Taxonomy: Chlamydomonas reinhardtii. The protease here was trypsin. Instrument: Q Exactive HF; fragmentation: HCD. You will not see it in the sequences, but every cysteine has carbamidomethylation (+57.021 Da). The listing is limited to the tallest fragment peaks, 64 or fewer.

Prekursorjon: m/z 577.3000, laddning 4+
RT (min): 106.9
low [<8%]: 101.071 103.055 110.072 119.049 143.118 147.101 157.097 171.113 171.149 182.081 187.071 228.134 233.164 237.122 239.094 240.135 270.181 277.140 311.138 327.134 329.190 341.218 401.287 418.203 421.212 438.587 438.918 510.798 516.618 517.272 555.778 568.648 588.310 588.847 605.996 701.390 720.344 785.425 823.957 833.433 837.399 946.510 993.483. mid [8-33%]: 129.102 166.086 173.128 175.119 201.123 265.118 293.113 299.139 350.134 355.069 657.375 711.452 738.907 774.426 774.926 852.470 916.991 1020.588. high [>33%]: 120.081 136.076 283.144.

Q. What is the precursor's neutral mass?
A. The m/z less the proton mass (1.00728), all multiplied by 4, is 2305.171 Da.

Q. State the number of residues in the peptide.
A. 20 amino acid residues.

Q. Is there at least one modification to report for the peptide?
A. The answer is no.

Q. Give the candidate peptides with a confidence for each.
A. FYYEGVAYHRPPDGGPVLLR
Probability correct: 99%
Runners-up: none

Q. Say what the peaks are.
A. imm H at 110.072; imm F at 120.081; int. GV-28 at 129.102; imm Y at 136.076; int. VA-28 at 143.118; int. GV at 157.097; int. VA at 171.113; y1 at 175.119; int. EG at 187.071; int. GVA at 228.134; int. YE-28 at 265.118; a2 at 283.144; int. YE at 293.113; int. YY-28 at 299.139; b2 at 311.138; int. YY at 327.134; int. YEG at 350.134; y3 at 401.287; y12^3 at 438.587; y12^3 iso1 at 438.918; y10^2 at 510.798; y14^3 at 516.618; y16^3 at 568.648; y11^2 at 588.847; y12^2 at 657.375; y7 at 711.452; y13^2 at 738.907; y14^2 at 774.426; y14^2 iso1 at 774.926; y15^2 at 823.957; y16^2 at 852.470; y17^2 at 916.991; y10 at 1020.588